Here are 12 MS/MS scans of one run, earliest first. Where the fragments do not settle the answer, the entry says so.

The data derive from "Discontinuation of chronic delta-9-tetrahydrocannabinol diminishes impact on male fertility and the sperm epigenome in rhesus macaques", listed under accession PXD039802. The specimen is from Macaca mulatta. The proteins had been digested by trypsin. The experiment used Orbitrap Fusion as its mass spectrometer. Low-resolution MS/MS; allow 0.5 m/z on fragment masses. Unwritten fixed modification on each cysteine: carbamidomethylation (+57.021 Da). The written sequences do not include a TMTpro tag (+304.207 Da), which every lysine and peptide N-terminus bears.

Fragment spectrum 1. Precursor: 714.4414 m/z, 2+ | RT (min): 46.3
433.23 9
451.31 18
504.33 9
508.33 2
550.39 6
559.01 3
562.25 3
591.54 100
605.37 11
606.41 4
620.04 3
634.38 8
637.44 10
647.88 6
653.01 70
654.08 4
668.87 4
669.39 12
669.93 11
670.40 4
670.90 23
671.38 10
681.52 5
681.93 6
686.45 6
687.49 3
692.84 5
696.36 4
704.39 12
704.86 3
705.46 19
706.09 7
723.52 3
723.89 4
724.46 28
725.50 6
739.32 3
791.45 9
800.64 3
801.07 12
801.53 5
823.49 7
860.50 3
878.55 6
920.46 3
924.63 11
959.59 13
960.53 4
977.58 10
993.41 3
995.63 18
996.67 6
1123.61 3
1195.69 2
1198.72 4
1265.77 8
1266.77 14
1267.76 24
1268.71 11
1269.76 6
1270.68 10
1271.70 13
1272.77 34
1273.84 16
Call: QATVSSVK
Probability: 99%
Source protein: Glutathione peroxidase (GPX5, F6Q074)
Specificity: one end was not made by the enzyme
Annotation: 433.23 b1, 451.31 y1, 504.33 b2, 550.39 y2, 605.37 b3, 606.41 b3 iso1, 637.44 y3, 686.45 b4-H2O, 704.39 b4, 705.46 precursor-H2O^2+, 724.46 y4, 725.50 y4 iso1, 791.45 b5, 823.49 y5, 860.50 b6-H2O, 878.55 b6, 924.63 y6, 959.59 b7-H2O, 977.58 b7, 995.63 y7, 996.67 y7 iso1

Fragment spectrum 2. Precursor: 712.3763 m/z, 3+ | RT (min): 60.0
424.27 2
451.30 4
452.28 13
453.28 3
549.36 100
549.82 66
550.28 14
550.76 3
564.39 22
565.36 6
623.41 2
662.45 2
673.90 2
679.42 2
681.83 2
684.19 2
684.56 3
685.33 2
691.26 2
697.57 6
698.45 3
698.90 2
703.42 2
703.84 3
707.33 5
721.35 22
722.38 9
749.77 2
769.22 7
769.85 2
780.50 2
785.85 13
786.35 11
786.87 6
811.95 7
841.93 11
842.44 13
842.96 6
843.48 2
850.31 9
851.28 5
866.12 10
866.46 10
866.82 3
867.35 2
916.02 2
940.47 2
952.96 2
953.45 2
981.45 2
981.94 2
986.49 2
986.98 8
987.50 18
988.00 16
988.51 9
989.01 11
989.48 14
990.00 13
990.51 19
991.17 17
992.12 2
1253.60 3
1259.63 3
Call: FPGDSTRECTDLK at M+1
Probability: 99%
Annotation: 424.27 a1, 451.30 y1, 452.28 b1, 453.28 b1 iso1, 549.36 b2, 564.39 y2, 565.36 y2 iso1, 679.42 y3, 703.42 b4-H2O, 707.33 y9^2+, 721.35 b4, 722.38 b4 iso1, 780.50 y4, 785.85 b11^2+, 841.93 y12^2+, 940.47 y5

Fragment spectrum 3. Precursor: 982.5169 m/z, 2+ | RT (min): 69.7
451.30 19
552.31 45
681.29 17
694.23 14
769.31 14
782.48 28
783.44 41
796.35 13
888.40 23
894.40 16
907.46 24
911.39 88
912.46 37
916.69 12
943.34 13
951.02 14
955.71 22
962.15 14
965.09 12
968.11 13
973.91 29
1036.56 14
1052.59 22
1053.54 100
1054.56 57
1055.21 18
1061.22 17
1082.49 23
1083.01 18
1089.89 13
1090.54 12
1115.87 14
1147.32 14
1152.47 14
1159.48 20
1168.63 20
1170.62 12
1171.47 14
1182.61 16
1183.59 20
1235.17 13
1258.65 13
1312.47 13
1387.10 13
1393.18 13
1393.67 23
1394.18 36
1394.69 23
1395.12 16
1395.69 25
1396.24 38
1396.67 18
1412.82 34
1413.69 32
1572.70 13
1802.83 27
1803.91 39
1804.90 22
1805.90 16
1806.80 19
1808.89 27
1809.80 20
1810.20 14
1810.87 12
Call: SCPFDGTITETK
Probability: 99%
Source protein: T-complex protein 1 subunit theta (CCT8, A0A5F7Z7P5)
Specificity: one end was not made by the enzyme
Annotation: 451.30 y1, 552.31 b2 or y2, 681.29 y3, 782.48 y4, 796.35 b4, 911.39 b5, 912.46 b5 iso1, 1036.56 y7-NH3, 1053.54 y7, 1054.56 y7 iso1, 1168.63 y8, 1182.61 b8, 1412.82 y10, 1413.69 y10 iso1, 1572.70 y11

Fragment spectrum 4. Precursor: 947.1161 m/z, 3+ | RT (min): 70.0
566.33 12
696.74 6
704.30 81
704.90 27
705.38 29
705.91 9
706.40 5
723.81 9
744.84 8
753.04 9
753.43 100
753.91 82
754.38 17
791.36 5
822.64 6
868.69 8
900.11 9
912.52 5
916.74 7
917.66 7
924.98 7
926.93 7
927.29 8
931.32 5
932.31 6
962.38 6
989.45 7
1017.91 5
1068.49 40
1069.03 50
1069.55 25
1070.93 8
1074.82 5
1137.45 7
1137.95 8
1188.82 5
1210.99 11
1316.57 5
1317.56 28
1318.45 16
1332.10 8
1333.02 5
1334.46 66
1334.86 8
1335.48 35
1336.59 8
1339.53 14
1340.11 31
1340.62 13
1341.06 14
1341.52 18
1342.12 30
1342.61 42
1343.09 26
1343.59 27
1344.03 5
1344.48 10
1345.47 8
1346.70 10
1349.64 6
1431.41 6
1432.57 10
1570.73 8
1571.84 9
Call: NFPQLGLCRDQCQVDSQCPGR
Probability: 75%
Annotation: 566.33 b2, 704.30 y6, 744.84 b10-NH3^2+ or b10-H2O^2+, 753.43 b10^2+, 791.36 b4, 1068.49 b15^2+, 1074.82 b7, 1137.95 y19^2+, 1210.99 y20^2+, 1316.57 y11-H2O, 1317.56 y11-NH3, 1318.45 y11-NH3 iso1, 1334.46 y11, 1432.57 y12-NH3

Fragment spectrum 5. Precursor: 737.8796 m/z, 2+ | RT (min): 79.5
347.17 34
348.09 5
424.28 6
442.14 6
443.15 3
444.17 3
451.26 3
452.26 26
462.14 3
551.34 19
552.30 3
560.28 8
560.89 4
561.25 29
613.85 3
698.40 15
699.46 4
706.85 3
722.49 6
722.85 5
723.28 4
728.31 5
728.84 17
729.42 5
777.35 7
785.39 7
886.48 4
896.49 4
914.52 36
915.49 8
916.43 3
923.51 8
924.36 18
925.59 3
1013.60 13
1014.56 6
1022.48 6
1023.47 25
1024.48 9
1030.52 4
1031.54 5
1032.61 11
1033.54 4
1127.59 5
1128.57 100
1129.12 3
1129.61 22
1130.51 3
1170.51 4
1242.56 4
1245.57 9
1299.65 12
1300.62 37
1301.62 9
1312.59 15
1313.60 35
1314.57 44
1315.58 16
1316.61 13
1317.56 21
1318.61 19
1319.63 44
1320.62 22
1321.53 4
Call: FVFSEVN(+0.98)GDR
Probability: 95%
Annotation: 347.17 y3, 424.28 a1, 444.17 y4-H2O, 452.26 b1, 462.14 y4, 551.34 b2, 552.30 b2 iso1, 561.25 y5, 698.40 b3, 699.46 b3 iso1, 728.84 precursor-H2O^2+, 777.35 y7, 785.39 b4, 886.48 a5, 896.49 b5-H2O, 914.52 b5, 915.49 b5 iso1, 924.36 y8, 1013.60 b6, 1014.56 b6 iso1, 1023.47 y9, 1024.48 y9 iso1, 1128.57 b7, 1300.62 b9, 1301.62 b9 iso1

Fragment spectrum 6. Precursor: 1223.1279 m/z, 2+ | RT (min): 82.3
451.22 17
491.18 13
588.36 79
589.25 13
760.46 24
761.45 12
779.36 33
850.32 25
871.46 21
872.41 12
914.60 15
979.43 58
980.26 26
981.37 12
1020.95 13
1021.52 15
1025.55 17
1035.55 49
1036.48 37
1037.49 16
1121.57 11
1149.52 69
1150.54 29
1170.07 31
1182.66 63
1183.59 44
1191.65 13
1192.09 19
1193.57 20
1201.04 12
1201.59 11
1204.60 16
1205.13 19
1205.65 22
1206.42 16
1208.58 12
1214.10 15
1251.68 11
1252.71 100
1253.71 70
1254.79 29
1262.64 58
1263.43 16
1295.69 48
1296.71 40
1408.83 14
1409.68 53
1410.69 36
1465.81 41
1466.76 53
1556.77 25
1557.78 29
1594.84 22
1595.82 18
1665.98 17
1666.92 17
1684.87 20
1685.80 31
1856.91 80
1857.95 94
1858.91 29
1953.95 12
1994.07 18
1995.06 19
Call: GECQAEGILFFQGDHK at M+1
Probability: 99%
Annotation: 451.22 y1, 491.18 b2, 588.36 y2, 589.25 y2 iso1, 760.46 y4, 761.45 y4 iso1, 779.36 b4, 850.32 b5, 871.46 y5-NH3, 872.41 y5-NH3 iso1, 979.43 b6, 980.26 b6 iso1, 1035.55 y6, 1121.57 a8, 1149.52 b8, 1150.54 b8 iso1, 1182.66 y7, 1183.59 y7 iso1, 1262.64 b9, 1295.69 y8, 1296.71 y8 iso1, 1408.83 y9, 1409.68 b10, 1410.69 b10 iso1, 1465.81 y10, 1556.77 b11, 1557.78 b11 iso1, 1594.84 y11, 1595.82 y11 iso1, 1665.98 y12, 1666.92 y12 iso1, 1684.87 b12, 1856.91 b14, 1857.95 b14 iso1, 1953.95 y14, 1994.07 b15, 1995.06 b15 iso1

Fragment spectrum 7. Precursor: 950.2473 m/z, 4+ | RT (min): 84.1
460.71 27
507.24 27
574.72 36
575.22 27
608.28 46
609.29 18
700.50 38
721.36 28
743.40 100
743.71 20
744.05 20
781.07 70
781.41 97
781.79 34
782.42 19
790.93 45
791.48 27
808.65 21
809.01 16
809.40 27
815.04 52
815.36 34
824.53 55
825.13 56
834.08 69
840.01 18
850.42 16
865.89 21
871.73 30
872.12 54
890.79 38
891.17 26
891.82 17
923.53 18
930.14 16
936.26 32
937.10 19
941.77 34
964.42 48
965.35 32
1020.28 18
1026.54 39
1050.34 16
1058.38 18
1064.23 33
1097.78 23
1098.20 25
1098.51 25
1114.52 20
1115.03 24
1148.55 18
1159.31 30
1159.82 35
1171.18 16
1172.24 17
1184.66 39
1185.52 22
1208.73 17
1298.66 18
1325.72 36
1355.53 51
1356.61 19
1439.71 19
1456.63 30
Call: RPSCDIDKPPPNIELTGNGYNELTGQFR at M+1
Probability: 85%
Annotation: 460.71 b5^2+, 507.24 y4, 574.72 b7^2+, 608.28 y5, 609.29 y5 iso1, 721.36 y6, 743.40 b14^3+, 781.41 b15^3+, 790.93 b8^2+, 815.04 b16^3+, 834.08 b17^3+, 850.42 y7, 872.12 b18^3+, 890.79 b19^3+, 964.42 y8, 965.35 y8 iso1, 1026.54 b22^3+, 1050.34 b13^2+, 1064.23 b23^3+, 1097.78 b24^3+, 1115.03 b14^2+, 1148.55 b7, 1159.31 b26^3+, 1171.18 b15^2+, 1184.66 y10, 1185.52 y10 iso1, 1298.66 y11, 1355.53 y12, 1356.61 y12 iso1, 1439.71 y23^2+ or y13-NH3, 1456.63 y13

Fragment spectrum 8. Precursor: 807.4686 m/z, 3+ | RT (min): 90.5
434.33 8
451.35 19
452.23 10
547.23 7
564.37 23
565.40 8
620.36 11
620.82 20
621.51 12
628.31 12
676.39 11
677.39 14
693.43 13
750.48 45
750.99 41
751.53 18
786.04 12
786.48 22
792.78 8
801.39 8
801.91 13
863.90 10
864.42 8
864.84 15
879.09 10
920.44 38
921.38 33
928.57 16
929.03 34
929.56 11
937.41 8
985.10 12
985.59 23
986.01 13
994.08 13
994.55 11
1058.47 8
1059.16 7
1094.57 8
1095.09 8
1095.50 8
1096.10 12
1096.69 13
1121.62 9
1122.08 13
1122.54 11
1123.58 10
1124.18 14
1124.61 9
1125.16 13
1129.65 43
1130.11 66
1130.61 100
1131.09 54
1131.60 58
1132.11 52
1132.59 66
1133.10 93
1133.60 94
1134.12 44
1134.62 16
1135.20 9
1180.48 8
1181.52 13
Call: ELEEDFIKN(+0.98)ELK
Probability: 70%
Alternatives: ELEEDFIKNELK at M+1 [15%]
A deamidated peptide is hard to tell from a heavier isotope of the unmodified one.
Annotation under the best match: 434.33 b1 or y1-NH3, 451.35 y1, 547.23 b2, 564.37 y2, 565.40 y2 iso1, 676.39 b3, 677.39 y6^2+, 693.43 y3, 750.99 y7^2+, 920.44 b5, 929.03 b10^2+, 937.41 y10^2+, 994.08 y11^2+, 1180.48 b7

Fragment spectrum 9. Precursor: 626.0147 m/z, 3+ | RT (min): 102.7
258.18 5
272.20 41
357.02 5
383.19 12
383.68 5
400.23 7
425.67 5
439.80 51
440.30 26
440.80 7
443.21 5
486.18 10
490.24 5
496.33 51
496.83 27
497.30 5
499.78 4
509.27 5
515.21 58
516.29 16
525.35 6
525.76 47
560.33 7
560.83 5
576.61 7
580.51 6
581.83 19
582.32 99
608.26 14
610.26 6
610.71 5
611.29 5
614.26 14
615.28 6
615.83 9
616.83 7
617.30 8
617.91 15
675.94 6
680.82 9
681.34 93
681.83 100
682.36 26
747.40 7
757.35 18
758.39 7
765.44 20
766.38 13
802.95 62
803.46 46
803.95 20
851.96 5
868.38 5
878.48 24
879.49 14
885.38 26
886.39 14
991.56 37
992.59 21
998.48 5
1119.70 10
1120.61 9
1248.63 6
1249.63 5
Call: GFQQLLQELN(+0.98)QPR
Probability: 75%
Alternatives: GFQQLLQELNQ(+0.98)PR [20%]
Positional isomers that this scan does not fully resolve.
Annotation under the best match: 258.18 y4^2+, 272.20 y2, 383.19 y3-NH3 or b4^2+, 400.23 y3, 439.80 b5^2+, 443.21 y7^2+, 496.33 b6^2+, 499.78 y8^2+, 509.27 b2, 515.21 y4, 516.29 y4 iso1, 560.33 b7^2+, 610.26 y5-H2O, 615.83 b8-H2O^2+, 681.83 b9^2+, 747.40 b4-H2O, 757.35 y6, 758.39 y6 iso1, 765.44 b4, 766.38 b4 iso1, 802.95 b11^2+, 868.38 y7-NH3, 878.48 b5, 879.49 b5 iso1, 885.38 y7, 886.39 y7 iso1, 991.56 b6, 992.59 b6 iso1, 998.48 y8, 1119.70 b7, 1120.61 b7 iso1, 1248.63 b8, 1249.63 b8 iso1

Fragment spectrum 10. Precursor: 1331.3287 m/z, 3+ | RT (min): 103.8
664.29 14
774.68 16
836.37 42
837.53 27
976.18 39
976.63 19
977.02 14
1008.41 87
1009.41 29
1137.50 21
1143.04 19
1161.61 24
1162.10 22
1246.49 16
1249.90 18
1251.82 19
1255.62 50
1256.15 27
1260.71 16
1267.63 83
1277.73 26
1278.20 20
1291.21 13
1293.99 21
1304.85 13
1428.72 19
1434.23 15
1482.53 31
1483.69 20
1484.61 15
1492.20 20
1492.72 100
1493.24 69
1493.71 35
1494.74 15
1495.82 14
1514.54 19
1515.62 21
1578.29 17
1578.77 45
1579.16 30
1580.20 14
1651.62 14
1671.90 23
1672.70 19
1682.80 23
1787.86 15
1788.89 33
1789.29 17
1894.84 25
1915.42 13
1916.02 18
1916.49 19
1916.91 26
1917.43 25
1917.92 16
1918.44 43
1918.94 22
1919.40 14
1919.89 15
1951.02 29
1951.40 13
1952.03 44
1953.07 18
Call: LESSDGDGAWCPAGSVFPKEEEYLQ(+0.98)VDLQR
Probability: 55%
Alternatives: LESSDGDGAWCPAGSVFPKEEEYLQVDLQ(+0.98)R [10%]
Positional isomers that this scan does not fully resolve.
Annotation under the best match: 836.37 b5, 837.53 b5 iso1, 976.63 y13^2+ or y22^3+, 1008.41 b7, 1009.41 b7 iso1, 1143.04 y16^2+, 1255.62 y19^2+, 1428.72 y21^2+, 1482.53 b11, 1483.69 b11 iso1, 1492.72 y23^2+, 1578.77 y25^2+, 1787.86 y29^2+, 1788.89 b27^2+, 1952.03 y13, 1953.07 y13 iso1

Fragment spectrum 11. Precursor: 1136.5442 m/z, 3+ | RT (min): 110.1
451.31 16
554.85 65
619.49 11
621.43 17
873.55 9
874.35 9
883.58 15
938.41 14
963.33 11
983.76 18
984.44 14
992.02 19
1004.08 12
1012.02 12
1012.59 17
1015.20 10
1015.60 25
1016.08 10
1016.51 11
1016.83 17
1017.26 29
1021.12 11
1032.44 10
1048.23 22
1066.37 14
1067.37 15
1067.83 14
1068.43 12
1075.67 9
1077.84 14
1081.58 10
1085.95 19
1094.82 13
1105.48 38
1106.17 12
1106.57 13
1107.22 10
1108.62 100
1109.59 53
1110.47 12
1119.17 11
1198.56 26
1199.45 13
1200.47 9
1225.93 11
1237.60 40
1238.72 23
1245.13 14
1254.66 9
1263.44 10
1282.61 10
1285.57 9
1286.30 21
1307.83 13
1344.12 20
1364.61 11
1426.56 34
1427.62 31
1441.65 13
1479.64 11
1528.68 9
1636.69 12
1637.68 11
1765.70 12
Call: N(+0.98)MNCIEMGGNPLENSGFEPGAFDGLK
Probability: 50%
Alternatives: NMN(+0.98)CIEMGGNPLENSGFEPGAFDGLK [45%]
Positional isomers that this scan does not fully resolve.
Annotation under the best match: 451.31 y1, 554.85 y8^2+, 619.49 y9^2+, 621.43 y3, 883.58 y5 or b13^2+, 938.41 b5, 1012.59 b16^2+, 1067.37 b6, 1085.95 b17^2+, 1105.48 y19^2+, 1108.62 y8, 1109.59 y8 iso1, 1198.56 b7, 1199.45 b7 iso1, 1237.60 y9, 1238.72 y9 iso1, 1426.56 b10, 1427.62 b10 iso1, 1441.65 y11, 1479.64 b25^2+, 1528.68 y12, 1636.69 b12, 1637.68 b12 iso1, 1765.70 b13

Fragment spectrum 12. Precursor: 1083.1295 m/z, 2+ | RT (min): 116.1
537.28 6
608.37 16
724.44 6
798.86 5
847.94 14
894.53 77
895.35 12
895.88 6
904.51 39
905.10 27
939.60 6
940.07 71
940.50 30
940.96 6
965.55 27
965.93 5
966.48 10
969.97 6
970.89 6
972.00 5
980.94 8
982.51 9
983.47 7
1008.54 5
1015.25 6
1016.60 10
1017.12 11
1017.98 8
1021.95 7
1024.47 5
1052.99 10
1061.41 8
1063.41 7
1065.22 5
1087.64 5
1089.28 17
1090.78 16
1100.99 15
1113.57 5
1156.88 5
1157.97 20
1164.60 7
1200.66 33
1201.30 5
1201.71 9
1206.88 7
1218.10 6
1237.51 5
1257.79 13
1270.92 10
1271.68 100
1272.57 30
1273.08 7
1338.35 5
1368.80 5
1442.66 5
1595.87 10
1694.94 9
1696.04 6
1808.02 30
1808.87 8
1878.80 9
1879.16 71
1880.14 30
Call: LLAEQEVLAPQVVLAPGGG
Probability: 90%
Specificity: one end was not made by the enzyme
Annotation: 894.53 y10, 895.35 y10 iso1, 965.55 y11, 1087.64 b7, 1200.66 b8, 1271.68 b9, 1272.57 b9 iso1, 1368.80 b10, 1595.87 b12, 1694.94 b13, 1696.04 b13 iso1, 1808.02 b14, 1808.87 b14 iso1, 1879.16 b15, 1880.14 b15 iso1